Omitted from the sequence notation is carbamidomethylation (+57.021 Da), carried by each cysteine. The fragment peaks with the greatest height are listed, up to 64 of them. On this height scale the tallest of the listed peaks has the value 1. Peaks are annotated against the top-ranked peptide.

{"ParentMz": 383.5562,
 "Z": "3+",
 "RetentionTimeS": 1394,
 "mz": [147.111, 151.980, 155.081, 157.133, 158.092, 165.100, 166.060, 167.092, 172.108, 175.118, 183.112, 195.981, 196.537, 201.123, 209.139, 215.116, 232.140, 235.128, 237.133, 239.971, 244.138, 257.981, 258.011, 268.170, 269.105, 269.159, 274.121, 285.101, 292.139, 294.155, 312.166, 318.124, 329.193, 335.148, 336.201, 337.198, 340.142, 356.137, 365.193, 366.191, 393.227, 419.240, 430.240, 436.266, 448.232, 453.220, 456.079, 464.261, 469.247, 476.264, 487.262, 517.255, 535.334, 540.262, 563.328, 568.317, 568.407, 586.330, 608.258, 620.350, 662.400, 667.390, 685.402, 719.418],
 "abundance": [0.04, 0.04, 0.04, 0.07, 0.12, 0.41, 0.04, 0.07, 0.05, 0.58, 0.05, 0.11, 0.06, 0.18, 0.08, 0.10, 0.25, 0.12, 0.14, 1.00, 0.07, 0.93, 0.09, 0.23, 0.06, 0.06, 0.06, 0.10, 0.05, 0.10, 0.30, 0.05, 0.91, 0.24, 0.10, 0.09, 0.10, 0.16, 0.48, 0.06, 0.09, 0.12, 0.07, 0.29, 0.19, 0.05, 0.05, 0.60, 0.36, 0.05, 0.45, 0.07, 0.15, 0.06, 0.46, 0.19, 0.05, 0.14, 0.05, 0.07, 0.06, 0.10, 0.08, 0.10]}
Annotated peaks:
int(PG)	155.08
y(1)-NH3	158.09
y(3)²⁺	165.10
y(1)	175.12
int(VH-CO)	209.14
y(2)-NH3	215.12
y(2)	232.14
y(5)-H2O²⁺	235.13
int(VH)	237.13
int(GVH)	294.16
y(3)-NH3	312.17
y(3)	329.19
int(VHV)	336.20
a(4)	337.20
b(4)	365.19
int(GVHV)	393.23
y(4)	430.24
a(5)	436.27
b(5)	464.26
y(5)-H2O	469.25
y(5)	487.26
a(6)	535.33
b(6)	563.33
y(6)-H2O	568.32
y(6)	586.33
b(7)	662.40
y(7)-H2O	667.39
y(7)	685.40
b(8)	719.42
First choice: AGVHVVVGTPGR (0.99)
Mods: none
Elemental formula: C50H85N17O14
Intensity explained: 59%
Order taken from the database: A1-H4

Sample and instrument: The specimen is from Arabidopsis thaliana. Proteins were subjected to digestion with trypsin.